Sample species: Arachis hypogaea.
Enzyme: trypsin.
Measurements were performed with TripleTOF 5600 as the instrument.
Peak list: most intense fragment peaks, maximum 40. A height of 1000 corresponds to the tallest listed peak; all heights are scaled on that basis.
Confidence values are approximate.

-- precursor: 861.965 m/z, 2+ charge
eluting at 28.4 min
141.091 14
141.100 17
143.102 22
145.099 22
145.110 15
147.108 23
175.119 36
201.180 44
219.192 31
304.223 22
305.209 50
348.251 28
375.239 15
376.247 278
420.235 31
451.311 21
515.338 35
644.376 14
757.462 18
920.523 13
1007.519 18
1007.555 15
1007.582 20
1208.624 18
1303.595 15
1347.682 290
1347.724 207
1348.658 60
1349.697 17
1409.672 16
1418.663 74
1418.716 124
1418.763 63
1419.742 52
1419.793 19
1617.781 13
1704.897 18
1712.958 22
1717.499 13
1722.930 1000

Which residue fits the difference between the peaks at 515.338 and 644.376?
Gap 129.038: glutamate (E), residue mass 129.043.

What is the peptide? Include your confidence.
[+304.2054]-APNESYLEQIVR
P(correct): 99%

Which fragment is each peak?
- y1, 175.119
- a1, 348.251
- b1, 376.247
- y4, 515.338
- y5, 644.376
- y6, 757.462
- y7, 920.523
- y8, 1007.555
- b8, 1208.624
- y11, 1347.682
- precursor, 1722.930

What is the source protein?
Acetolactate synthase (Ahy_A10g051061, A0A445BBD5), residues 278 to 289 (not unique: other genes encoding it, 1).

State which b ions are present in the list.
b1 and b8.